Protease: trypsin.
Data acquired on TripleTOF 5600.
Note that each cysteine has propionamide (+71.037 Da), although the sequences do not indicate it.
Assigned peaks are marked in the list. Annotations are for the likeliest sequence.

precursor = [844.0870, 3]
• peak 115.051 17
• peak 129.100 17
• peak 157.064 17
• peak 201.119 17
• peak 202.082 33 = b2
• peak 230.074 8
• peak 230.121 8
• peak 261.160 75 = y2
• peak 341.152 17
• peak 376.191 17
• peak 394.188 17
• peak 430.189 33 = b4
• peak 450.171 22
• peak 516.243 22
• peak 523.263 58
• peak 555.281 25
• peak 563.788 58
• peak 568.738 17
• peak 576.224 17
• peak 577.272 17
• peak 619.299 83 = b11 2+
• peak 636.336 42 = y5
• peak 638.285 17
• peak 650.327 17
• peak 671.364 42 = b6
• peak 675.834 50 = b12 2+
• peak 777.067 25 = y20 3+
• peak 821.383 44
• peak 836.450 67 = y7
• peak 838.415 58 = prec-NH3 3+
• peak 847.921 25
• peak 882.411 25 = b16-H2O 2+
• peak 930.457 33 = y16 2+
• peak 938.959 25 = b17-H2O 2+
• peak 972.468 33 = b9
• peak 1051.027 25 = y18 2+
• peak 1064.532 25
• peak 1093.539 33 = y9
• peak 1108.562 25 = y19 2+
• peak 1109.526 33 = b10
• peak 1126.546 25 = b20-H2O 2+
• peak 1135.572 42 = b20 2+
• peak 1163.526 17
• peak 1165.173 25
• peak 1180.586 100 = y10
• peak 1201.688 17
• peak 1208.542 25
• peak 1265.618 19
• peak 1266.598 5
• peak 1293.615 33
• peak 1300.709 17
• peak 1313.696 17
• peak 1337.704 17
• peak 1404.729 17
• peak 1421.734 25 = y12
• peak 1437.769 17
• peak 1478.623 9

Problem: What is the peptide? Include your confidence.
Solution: SNIDKLEGDHQLSQESLIFDNK
Posterior probability: 99%